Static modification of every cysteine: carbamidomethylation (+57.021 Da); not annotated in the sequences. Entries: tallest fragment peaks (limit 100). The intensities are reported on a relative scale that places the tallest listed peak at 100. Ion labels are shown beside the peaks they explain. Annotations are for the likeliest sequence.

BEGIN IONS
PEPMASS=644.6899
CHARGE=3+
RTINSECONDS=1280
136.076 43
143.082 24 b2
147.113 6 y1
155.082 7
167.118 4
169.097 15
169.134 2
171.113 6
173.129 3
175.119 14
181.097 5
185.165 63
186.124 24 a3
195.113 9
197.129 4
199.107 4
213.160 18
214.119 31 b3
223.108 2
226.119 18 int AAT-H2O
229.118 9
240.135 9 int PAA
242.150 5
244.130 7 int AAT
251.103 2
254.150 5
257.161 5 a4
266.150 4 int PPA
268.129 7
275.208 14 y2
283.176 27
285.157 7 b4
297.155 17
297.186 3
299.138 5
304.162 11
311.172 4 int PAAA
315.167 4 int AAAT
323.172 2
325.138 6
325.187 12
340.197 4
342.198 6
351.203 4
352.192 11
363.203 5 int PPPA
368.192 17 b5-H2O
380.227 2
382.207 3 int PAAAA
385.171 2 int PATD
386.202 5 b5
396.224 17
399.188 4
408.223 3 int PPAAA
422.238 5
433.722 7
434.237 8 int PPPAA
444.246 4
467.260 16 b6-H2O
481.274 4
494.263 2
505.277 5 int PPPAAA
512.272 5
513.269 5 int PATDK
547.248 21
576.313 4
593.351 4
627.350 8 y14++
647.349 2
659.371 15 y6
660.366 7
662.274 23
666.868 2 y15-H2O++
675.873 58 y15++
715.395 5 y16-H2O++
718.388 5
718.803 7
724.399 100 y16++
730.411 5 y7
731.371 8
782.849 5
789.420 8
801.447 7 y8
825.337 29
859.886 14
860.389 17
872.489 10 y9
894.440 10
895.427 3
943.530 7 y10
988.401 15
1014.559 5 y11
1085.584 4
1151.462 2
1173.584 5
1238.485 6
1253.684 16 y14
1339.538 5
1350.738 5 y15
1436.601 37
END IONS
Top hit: AAAATVPPPAAAAAAAPATDKK
How sure: confident, 99%
Modifications: none; Calculated mass: 1931.0476 Da; Mass error: +0.1 ppm; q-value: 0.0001; From protein: DUF481 domain-containing protein (MXAN_6090, Q1CZE8); Location: 71-92; Precursor neutral mass: 1931.048 Da; Stretches of unproven order: P9-A11, P17-D20
Probable co-eluting peptide: LVPGKPTSYYYDNEER, charge 3, m/z 644.31; its peaks: y1 175.119, b2 213.160, y2 304.162, y4 547.248, y5 662.274, y6 825.337, y7 988.401, y8 1151.462, y10 1339.538, y11 1436.601

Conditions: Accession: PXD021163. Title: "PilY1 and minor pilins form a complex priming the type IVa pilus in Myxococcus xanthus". Taxonomy: Myxococcus xanthus DK 1622. Recorded for this sample: strain: DK1622 derivative. The proteins were cleaved with trypsin. Data were collected on Q Exactive.